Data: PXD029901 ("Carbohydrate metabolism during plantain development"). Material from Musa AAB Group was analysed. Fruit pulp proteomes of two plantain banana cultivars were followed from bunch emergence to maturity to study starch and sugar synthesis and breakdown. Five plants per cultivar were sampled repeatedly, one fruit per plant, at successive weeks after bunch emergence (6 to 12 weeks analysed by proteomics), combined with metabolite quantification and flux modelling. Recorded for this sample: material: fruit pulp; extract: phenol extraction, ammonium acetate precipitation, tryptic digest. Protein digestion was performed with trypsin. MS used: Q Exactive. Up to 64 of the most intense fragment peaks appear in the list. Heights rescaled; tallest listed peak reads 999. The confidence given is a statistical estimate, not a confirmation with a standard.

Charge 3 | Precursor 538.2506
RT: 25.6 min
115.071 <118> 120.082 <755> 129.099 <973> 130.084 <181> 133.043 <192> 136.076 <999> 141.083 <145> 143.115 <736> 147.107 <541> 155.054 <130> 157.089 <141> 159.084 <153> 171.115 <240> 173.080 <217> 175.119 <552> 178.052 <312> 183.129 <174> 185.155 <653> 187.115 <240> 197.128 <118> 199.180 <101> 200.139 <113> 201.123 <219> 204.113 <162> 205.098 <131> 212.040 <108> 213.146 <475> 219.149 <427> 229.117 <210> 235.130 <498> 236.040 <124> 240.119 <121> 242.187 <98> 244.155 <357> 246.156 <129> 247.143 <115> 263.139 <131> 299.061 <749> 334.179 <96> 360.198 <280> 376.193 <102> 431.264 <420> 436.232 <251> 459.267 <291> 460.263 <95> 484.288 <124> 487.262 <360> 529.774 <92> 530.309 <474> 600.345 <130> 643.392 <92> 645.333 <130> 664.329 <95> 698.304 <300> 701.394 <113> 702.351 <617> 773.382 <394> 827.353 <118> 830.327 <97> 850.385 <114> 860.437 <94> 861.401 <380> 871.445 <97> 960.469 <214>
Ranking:
1. VYAATC[Carbamidomethyl]SSAGDAVNAR: 0.99
Theoretical neutral mass: 1611.7311 Da
Share of listed intensity explained: 25%
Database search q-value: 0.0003
Observed mass: 1611.730 Da
What each peak is:
115.071 <118>(y2-NH3^2+) 120.082 <755>(none) 129.099 <973>(none) 130.084 <181>(none) 133.043 <192>(immonium C(cam)) 136.076 <999>(immonium Y) 141.083 <145>(none) 143.115 <736>(none) 147.107 <541>(none) 155.054 <130>(none) 157.089 <141>(none) 159.084 <153>(none) 171.115 <240>(none) 173.080 <217>(none) 175.119 <552>(y1) 178.052 <312>(none) 183.129 <174>(none) 185.155 <653>(none) 187.115 <240>(none) 197.128 <118>(none) 199.180 <101>(none) 200.139 <113>(none) 201.123 <219>(none) 204.113 <162>(none) 205.098 <131>(none) 212.040 <108>(none) 213.146 <475>(none) 219.149 <427>(none) 229.117 <210>(none) 235.130 <498>(none) 236.040 <124>(none) 240.119 <121>(none) 242.187 <98>(none) 244.155 <357>(none) 246.156 <129>(y2) 247.143 <115>(none) 263.139 <131>(b2) 299.061 <749>(none) 334.179 <96>(b3) 360.198 <280>(y3) 376.193 <102>(none) 431.264 <420>(none) 436.232 <251>(none) 459.267 <291>(y4) 460.263 <95>(none) 484.288 <124>(none) 487.262 <360>(none) 529.774 <92>(none) 530.309 <474>(y5) 600.345 <130>(none) 643.392 <92>(none) 645.333 <130>(y6) 664.329 <95>(none) 698.304 <300>(none) 701.394 <113>(none) 702.351 <617>(y7) 773.382 <394>(y8) 827.353 <118>(none) 830.327 <97>(none) 850.385 <114>(none) 860.437 <94>(none) 861.401 <380>(none) 871.445 <97>(none) 960.469 <214>(none)